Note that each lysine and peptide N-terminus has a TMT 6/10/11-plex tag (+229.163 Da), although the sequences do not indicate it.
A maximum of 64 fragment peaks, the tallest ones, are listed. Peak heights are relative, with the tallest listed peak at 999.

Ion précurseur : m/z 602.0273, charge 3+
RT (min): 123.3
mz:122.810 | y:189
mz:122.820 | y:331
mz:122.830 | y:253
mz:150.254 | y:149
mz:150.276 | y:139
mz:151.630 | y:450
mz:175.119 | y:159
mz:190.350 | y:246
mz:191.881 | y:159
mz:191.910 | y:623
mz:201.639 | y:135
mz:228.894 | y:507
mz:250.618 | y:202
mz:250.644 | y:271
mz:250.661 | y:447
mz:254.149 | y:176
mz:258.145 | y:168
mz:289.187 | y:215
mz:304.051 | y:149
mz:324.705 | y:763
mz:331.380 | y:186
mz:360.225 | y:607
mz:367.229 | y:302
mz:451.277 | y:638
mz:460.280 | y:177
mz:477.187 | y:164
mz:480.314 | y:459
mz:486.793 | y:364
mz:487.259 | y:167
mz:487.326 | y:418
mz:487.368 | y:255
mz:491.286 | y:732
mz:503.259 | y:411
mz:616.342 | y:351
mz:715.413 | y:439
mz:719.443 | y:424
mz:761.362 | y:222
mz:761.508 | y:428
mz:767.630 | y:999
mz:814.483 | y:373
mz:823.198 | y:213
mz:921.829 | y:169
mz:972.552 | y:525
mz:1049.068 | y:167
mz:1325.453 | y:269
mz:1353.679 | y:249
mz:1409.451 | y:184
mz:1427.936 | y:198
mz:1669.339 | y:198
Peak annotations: 175.12: y1, 503.26: y4, 616.34: y5, 715.41: y6, 814.48: y7, 972.55: y9, 367.23: b1, 480.31: b2, 289.19: b3^2+, 324.71: b4^2+, 719.44: b5, 360.23: b5^2+, 460.28: b7^2+, 451.28: b7-H2O^2+, 486.79: b8-H2O^2+, 258.15: internal SAV
Call: HLPAAISAVVINVDR (0.99)
Modified residues: only the fixed ones | Formula: C78[13C]4H139N22[15N]O22 | Calculated monoisotopic mass: 1803.0570 Da | Mass error: +1.7 ppm | Observed mass: 1803.060 Da | Order taken from the database: N12-D14

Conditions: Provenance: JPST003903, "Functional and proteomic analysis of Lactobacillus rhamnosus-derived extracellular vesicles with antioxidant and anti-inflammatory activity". Material from Lacticaseibacillus rhamnosus was analysed. The protease here was trypsin. The data were collected using HCD fragmentation.